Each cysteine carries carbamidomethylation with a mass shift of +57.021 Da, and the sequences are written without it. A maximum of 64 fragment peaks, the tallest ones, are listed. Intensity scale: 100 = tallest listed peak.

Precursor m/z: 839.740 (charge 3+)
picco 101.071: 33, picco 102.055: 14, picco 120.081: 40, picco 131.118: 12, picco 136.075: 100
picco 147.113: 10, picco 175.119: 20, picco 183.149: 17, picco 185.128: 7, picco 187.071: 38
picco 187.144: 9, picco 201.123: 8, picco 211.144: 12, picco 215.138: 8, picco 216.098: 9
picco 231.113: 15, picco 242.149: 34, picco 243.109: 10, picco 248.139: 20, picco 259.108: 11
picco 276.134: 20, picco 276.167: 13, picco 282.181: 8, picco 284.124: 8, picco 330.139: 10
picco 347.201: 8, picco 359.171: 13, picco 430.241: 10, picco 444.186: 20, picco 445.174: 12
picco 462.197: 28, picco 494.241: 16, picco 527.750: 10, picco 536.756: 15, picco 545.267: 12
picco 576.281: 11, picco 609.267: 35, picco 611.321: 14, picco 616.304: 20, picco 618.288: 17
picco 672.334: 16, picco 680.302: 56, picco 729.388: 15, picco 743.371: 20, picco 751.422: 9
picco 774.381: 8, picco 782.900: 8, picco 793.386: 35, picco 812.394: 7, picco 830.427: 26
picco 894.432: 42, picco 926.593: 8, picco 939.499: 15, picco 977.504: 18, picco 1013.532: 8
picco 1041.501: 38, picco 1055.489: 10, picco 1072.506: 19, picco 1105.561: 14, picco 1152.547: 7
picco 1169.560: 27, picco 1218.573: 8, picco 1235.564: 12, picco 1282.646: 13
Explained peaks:
mz,ion
175.12,y1 +R
276.17,y2 +T
347.20,y3 +A
494.24,y4 +M[Oxidation]
609.27,y5 +D
680.30,y6 +A
793.39,y7 +L
894.43,y8 +T
1041.50,y9 +F
1169.56,y10 +Q
1282.65,y11 +L
276.13,b2 +QF
462.20,b4 +GE
672.33,b6 +PL
743.37,b7 +A
1072.51,b10 +SNQ
1235.56,b11 +Y
430.24,y4-CH4SO
545.27,y5-CH4SO
616.30,y6-CH4SO
729.39,y7-CH4SO
977.50,y9-CH4SO
1105.56,y10-CH4SO
576.28,y10-H2O++
259.11,b2-NH3
444.19,b4-H2O
445.17,b4-NH3
812.39,b8-H2O
101.07,a1
248.14,a2
183.15,int PL-CO
185.13,int LA
187.07,int GE
187.14,int TL-CO
211.14,int PL
215.14,int TL
242.15,int LQ
243.11,int NQ
282.18,int PLA
284.12,int GEP
330.14,int SNQ
102.06,immonium E
120.08,immonium F
136.08,immonium Y
Best candidate: QFGEPLASNQYLQFTLADM[Oxidation]ATR
Probability correct: 0.99
PTMs: oxidation on M19
Formula: C111H169N29O36S
Monoisotopic mass: 2516.2006 Da
Cleavages seen: 16 of 21
Protein match: Isobutyryl-CoA dehydrogenase, mitochondrial (ACAD8, Q9UKU7)
Residues: 304-325
Protein's organism: Homo sapiens
Order not fixed by the main ion series: Q1-F2, G3-E4, P5-L6, S8-Q10

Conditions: This one is from Homo sapiens. Peptides were produced with trypsin as the protease. Precursors were fragmented using HCD.